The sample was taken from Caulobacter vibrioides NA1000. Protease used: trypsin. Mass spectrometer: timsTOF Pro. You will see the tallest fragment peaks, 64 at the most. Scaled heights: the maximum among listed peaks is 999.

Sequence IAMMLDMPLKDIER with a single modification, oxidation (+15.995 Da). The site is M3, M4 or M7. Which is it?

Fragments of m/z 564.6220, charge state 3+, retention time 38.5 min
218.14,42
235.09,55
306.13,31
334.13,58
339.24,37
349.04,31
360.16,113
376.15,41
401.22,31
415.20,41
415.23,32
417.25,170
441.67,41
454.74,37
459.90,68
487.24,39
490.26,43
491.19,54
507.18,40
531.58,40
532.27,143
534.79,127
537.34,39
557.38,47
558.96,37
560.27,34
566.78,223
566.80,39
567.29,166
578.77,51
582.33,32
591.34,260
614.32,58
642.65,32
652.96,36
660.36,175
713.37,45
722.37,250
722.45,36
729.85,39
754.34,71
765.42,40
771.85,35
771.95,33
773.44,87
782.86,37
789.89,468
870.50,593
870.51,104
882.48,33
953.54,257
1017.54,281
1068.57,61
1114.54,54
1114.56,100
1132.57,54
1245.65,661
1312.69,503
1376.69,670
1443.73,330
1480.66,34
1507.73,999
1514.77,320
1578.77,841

The observation of y9^2 at 566.78, y8 at 1017.54 and y10 at 1245.65 is consistent with M7 and inconsistent with M4. With the modification on M7 there is a fit to y8 at 1017.54, y10 at 1245.65 and y11 at 1376.69; with it on M3 there is not. The modified residue is M7: IAMMLDM(+15.99)PLKDIER.

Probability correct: 0.99
Interpreted peaks:
ion	m/z
int(MLD)	360.16
y3	417.25
y4	532.27
y9-CH4SO^2	534.79
y9^2	566.78
y10-H2O^2	614.32
y5	660.36
y6	773.44
y13^2	789.89
y7	870.50
y8-CH4SO	953.54
y8	1017.54
y9-CH4SO	1068.57
y9-H2O	1114.56
y9	1132.57
y10	1245.65
y11-CH4SO	1312.69
y11	1376.69
y12-CH4SO	1443.73
y12	1507.73
y13-CH4SO	1514.77
y13	1578.77